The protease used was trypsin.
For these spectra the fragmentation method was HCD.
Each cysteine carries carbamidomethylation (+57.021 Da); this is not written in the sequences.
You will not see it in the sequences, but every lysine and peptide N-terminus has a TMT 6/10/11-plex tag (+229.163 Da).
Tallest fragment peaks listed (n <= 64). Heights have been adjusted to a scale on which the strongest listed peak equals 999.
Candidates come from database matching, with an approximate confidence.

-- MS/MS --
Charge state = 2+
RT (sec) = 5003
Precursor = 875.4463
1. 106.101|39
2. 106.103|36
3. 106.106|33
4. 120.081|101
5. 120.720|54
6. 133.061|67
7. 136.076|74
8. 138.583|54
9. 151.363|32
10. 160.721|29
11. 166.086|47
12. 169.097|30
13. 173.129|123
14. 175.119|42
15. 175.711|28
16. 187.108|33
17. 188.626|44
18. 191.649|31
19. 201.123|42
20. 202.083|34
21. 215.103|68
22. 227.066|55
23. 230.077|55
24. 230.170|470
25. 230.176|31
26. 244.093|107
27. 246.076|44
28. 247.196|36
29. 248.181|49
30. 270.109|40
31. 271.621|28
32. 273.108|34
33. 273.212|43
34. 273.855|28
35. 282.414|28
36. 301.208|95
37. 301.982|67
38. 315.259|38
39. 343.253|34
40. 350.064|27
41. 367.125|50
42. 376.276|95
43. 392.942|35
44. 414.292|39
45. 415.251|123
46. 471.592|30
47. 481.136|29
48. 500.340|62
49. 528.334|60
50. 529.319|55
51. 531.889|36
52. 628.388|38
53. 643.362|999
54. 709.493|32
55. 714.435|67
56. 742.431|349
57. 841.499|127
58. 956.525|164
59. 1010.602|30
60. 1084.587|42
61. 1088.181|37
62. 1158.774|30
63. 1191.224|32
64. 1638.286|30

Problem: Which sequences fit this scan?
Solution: ANLDVVDQASIDNF (confidence 0.99)

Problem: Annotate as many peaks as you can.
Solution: 120.08 = F immonium; 166.09 = y1; 173.13 = internal SI-CO; 187.11 = internal DV-CO; 201.12 = internal SI; 202.08 = internal DN-CO; 215.10 = internal DV; 230.08 = internal DN; 230.17 = cleaved tag; 244.09 = internal DQ; 273.21 = a1; 301.21 = b1; 415.25 = b2; 500.34 = a3; 528.33 = b3; 643.36 = b4; 714.44 = a5; 742.43 = b5; 841.50 = b6; 956.53 = b7; 1084.59 = b8

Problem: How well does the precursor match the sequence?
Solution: The calculated m/z is 875.4465, so the error is -0.2 ppm.